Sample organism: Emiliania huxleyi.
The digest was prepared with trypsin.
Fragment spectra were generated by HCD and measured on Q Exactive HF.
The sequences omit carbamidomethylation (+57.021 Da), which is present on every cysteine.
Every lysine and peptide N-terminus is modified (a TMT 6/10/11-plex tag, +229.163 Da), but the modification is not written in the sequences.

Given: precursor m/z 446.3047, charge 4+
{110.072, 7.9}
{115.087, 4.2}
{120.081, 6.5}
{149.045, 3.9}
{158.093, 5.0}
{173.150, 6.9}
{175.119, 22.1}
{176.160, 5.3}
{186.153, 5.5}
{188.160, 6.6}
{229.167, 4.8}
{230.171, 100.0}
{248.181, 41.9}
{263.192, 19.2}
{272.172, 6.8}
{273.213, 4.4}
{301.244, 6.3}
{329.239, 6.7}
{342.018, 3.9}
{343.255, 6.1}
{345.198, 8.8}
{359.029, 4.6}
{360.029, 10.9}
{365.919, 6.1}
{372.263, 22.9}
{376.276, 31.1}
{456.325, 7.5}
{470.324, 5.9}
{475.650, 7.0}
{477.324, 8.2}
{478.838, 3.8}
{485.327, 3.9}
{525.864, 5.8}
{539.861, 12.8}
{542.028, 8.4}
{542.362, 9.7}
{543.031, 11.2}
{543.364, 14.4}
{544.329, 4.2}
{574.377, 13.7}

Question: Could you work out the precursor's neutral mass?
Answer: In daltons, 1781.190, from (m/z − 1.00728) × 4.

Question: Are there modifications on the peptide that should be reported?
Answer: No, there is none to report.

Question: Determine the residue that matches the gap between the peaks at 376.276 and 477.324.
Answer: Peak-to-peak difference 101.048; matches threonine (T), residue mass 101.048.

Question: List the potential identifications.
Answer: VKGPVRLPTK
Match confidence: 0.99

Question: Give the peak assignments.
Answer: 230.171 whole tag, 301.244 a(1), 329.239 b(1), 365.919 b(6) 3+, 372.263 b(3) 2+, 376.276 y(1), 470.324 b(5) 2+, 477.324 y(2), 485.327 y(9) 3+, 539.861 b(6)-NH3 2+, 574.377 y(3)

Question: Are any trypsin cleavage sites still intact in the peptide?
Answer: The peptide has 2, after K2 and R6.

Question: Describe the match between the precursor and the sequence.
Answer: The calculated m/z comes out at 446.3038, for an error of +2.1 ppm.

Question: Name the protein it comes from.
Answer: Small ribosomal subunit protein uS10 domain-containing protein (EHUX00137_LOCUS25429, A0A7S3SR83), residues 123 to 132 (other genes whose proteins hold it: 1).

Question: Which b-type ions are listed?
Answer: b1, b3, b5 and b6.